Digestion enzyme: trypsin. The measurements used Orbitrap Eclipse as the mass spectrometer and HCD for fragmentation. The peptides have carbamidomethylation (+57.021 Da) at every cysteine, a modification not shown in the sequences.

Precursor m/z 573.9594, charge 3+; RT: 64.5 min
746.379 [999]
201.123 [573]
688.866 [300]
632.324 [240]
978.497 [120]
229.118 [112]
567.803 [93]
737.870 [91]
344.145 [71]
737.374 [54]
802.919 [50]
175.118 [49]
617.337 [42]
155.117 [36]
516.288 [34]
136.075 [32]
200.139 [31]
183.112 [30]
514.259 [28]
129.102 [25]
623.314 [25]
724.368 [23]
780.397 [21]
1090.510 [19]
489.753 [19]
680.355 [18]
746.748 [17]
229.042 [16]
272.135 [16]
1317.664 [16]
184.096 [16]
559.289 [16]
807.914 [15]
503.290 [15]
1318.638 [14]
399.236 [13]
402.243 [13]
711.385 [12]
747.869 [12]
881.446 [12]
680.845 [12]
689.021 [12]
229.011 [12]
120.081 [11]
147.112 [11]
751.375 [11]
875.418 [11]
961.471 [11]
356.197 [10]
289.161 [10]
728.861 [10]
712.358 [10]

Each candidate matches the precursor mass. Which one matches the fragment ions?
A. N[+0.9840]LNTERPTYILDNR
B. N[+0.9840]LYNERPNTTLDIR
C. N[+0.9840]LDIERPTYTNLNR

C - N[+0.9840]LDIERPTYTNLNR. b and y ions matched in the spectrum: 6 for A, 5 for B and 16 for C.

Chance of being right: 99%
Ions assigned:
y1 +R 175.118
y2 +N 289.161
y3 +L 402.243
y4 +N 516.288
y5 +T 617.337
y6 +Y 780.397
y7 +T 881.446
y8 +P 978.497
y8^2 489.753
y9^2 +R 567.803
y10^2 +E 632.324
y11^2 +I 688.866
y12^2 +D 746.379
y13^2 +L 802.919
b2 +N[+0.9840]L 229.118
b3 +D 344.145
y2-NH3 272.135
y8-NH3 961.471
y9-NH3^2 559.289
y10-H2O^2 623.314
y11-NH3^2 680.355
y12-H2O^2 737.374
y12-NH3^2 737.870
a2 201.123
internal-IER 399.236
internal-DIER 514.259
immonium Y 136.075